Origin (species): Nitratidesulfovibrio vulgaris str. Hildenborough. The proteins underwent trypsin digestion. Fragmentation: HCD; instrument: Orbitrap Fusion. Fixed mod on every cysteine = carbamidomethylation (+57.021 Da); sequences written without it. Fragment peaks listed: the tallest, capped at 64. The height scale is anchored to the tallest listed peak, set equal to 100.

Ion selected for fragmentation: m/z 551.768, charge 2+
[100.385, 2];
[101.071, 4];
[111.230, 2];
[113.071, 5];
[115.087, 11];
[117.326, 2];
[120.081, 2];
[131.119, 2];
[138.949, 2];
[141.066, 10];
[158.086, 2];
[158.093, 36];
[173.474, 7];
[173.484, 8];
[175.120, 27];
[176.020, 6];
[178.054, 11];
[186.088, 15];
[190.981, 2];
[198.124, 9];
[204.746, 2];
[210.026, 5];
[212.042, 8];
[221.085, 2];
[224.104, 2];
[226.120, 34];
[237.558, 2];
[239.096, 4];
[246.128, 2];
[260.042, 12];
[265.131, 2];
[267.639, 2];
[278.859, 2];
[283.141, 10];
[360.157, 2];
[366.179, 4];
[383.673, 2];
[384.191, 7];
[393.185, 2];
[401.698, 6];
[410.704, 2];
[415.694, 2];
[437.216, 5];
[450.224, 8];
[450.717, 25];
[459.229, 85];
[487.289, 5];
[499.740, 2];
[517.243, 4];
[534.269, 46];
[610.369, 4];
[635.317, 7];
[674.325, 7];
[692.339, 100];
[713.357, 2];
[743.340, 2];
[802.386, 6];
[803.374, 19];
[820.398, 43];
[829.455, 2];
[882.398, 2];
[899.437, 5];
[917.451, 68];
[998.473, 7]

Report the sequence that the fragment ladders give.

The precursor ion at m/z 551.768 carries charge 2+, so its neutral mass is 1101.521 Da.

Beginning at water plus a proton (19.018), read the y ions from the C-terminus:
y1 175.120: +156.102 = R
y3 437.216: +262.096 = a gap (could be D + F, or M + M, in either order)
y4 534.269: +97.053 = P
y5 635.317: +101.048 = T
y6 692.339: +57.022 = G
y7 820.398: +128.059 = Q
y8 917.451: +97.053 = P
What remains between the final y ion and the whole peptide (MH+)? 185.08 = a gap (could be A + N, or G + Q, in either order)

Reading from the N-terminal end, the b series starts at a proton (1.007):
b2 186.088: +185.081 = a gap (could be A + N, or G + Q, in either order)
b3 283.141: +97.053 = P

These singly charged ions give only part of the sequence: <185.081>PQGTP<262.096>R.

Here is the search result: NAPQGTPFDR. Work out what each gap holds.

The gap of 185.081 is NA, calculated 185.080.
The gap of 262.096 is FD, calculated 262.095.
The whole peptide comes to 1101.520 Da, against 1101.521 measured.

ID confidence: firm
Labelled peaks:
mz,ion
692.34,y6
459.23,y8^2+
917.45,y8
534.27,y4
820.40,y7
158.09,a2
226.12,internal-PQ
175.12,y1
450.72,y8-NH3^2+
803.37,y7-NH3
186.09,b2
283.14,b3
198.12,internal-PQ-CO
450.22,y8-H2O^2+
384.19,internal-PQGT
674.33,y6-H2O
635.32,y5
802.39,y7-H2O
401.70,y7-H2O^2+
437.22,y3
899.44,y8-H2O
517.24,y4-NH3
101.07,imm. Q
120.08,imm. F
410.70,y7^2+
265.13,b3-H2O
360.16,internal-PFD